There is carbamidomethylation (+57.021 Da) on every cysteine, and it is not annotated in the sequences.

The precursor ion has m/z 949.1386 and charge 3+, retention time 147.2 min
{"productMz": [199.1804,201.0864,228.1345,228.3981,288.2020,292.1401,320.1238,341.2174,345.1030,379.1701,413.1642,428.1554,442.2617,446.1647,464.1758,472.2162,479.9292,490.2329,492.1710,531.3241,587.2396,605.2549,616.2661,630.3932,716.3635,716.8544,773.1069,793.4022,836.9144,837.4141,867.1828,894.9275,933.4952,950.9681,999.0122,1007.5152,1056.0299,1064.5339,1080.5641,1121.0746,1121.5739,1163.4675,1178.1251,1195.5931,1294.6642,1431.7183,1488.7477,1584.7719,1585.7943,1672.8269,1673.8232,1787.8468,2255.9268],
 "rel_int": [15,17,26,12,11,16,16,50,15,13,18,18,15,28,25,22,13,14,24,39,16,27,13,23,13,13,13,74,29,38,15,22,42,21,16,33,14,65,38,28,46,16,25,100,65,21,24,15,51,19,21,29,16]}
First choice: [Formyl]-DGSGFLINLIDSPGHVDFSSEVTAALR
Confidence in the match: 50%
Could also be: none
Observed mass: 2844.394 Da
Peak identities: 1195.5931 (y11); 793.4022 (y15^2+); 1064.5339 (y20^2+); 1294.6642 (y12); 1585.7943 (y15); 341.2174 (LIN internal); 1121.5739 (y21^2+ 13C); 933.4952 (y9); 531.3241 (y5); 1080.5641 (y10); 837.4141 (y16^2+ 13C); 1007.5152 (y19^2+); 836.9144 (y16^2+); 1787.8468 (y17); 1121.0746 (y21^2+); 605.2549 (b6); 228.1345 (IN internal); 464.1758 (a5); 1488.7477 (y14); 492.1710 (b5); 630.3932 (y6); 1673.8232 (y16 13C); 950.9681 (y18^2+); 1431.7183 (y13); 1672.8269 (y16); 292.1401 (PGH internal); 587.2396 (b6-H2O); 345.1030 (b4); 1056.0299 (y20-NH3^2+); 716.3635 (y13^2+); 379.1701 (SPGH internal); 288.2020 (y2)

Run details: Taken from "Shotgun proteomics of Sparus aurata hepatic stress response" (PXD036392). The sample was sourced from Sparus aurata. Recorded for this sample: material: liver; trial: overcrowding; time: 54 days. Proteins were proteolysed with trypsin. The instrument used was Q Exactive.